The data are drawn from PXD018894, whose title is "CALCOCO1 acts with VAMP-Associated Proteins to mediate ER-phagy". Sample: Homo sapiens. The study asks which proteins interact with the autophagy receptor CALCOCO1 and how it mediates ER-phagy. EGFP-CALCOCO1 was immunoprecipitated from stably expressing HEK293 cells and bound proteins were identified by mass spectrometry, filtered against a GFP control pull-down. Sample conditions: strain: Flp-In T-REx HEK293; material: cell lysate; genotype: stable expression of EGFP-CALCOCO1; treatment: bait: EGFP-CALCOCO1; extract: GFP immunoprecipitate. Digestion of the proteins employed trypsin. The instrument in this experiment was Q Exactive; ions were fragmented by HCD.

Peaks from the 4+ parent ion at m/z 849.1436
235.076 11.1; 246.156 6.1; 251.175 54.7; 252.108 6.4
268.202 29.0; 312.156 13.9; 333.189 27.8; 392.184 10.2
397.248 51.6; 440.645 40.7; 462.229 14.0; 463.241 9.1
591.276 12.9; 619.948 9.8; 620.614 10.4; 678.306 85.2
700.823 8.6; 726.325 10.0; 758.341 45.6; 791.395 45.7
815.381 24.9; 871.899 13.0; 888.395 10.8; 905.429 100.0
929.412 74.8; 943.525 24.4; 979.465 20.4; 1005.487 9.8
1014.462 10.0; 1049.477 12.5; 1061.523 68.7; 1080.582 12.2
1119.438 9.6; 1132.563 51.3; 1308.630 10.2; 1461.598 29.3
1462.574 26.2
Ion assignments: y2 +AR at 246.16, y3 +S at 333.19, y4 +E at 462.23, y5 +E at 591.28, y6 +S at 678.31, y7 +L at 791.40, y8 +N at 905.43, y10 +GV at 1061.52, y11 +A at 1132.56, b2 +(+26.02)-LK at 268.20, b3 +E at 397.25, b13 2+ at 700.82, b14 2+ +D at 758.34, b16 2+ +IN at 871.90, b17 2+ +D at 929.41, b17 3+ at 619.95, b19 2+ +VA at 1014.46, y8-NH3 at 888.40, b2-NH3 at 251.18, b20-NH3 2+ at 1049.48, int SM(+15.99) at 235.08
Ranked matches:
1. (+26.02)-LKEPGGGSFRDDDDINDVASM(+15.99)AGVNLSEESAR | fairly high, 90%
Modified residues: an acetaldehyde adduct on the N-terminus and oxidation on M21; Share of listed intensity explained: 74%; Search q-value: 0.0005; From protein: Transcription initiation factor TFIID subunit 4 (TAF4, O00268); Location: 820-851; Organism: Homo sapiens; Order not fixed by the main ion series: L1-K2, P4-D13, I15-N16, V18-A19, S20-M21, G23-V24, A31-R32